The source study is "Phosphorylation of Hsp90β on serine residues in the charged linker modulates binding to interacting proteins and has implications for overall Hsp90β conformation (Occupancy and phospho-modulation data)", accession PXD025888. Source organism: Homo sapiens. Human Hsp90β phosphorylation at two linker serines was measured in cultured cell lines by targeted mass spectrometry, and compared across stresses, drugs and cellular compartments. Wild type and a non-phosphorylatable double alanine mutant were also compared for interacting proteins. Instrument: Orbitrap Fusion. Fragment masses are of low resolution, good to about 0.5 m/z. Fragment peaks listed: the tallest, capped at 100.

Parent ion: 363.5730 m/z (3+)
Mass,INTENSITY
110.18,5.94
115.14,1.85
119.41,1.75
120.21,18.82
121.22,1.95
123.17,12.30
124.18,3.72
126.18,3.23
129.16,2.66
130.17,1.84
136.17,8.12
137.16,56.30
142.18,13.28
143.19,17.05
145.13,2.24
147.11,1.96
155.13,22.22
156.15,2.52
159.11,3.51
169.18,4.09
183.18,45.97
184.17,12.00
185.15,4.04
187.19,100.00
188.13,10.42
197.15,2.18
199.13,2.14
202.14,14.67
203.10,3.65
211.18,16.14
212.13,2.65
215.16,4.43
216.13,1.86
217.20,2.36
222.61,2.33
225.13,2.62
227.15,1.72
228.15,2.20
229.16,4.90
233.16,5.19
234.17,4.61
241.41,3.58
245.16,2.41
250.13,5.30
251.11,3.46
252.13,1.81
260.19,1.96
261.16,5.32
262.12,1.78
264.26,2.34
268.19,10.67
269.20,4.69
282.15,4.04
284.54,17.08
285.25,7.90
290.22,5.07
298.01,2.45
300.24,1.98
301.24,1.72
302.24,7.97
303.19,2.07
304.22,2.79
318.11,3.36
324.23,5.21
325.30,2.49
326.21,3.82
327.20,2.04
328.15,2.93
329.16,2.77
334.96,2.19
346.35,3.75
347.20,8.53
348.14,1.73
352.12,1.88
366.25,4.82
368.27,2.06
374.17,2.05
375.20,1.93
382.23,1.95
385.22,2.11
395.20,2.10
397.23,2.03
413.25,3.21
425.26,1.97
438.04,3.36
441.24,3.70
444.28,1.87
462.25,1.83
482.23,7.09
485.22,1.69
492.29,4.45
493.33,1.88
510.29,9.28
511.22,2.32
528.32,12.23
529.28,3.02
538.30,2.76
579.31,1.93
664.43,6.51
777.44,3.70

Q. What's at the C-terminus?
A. Lysine (K)

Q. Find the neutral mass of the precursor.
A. In daltons, 1087.697, from (m/z − 1.00728) × 3.

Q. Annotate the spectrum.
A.
136.17 → imm Y
137.16 → y1-H2O
155.13 → y1
183.18 → y3(2+)
187.19 → a2
215.16 → b2
268.19 → y2
347.20 → y3-H2O
528.32 → y4
529.28 → y4 M+1
664.43 → y5
777.44 → y6

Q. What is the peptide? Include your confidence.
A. TIPIK(+8)YPLK(+8)
Confidence: 99%

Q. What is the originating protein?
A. Isoleucine--tRNA ligase, cytoplasmic (IARS1, P41252), residues 840 to 848.

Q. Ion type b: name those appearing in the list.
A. b2.

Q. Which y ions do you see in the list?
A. y1, y2, y3, y4, y5 and y6.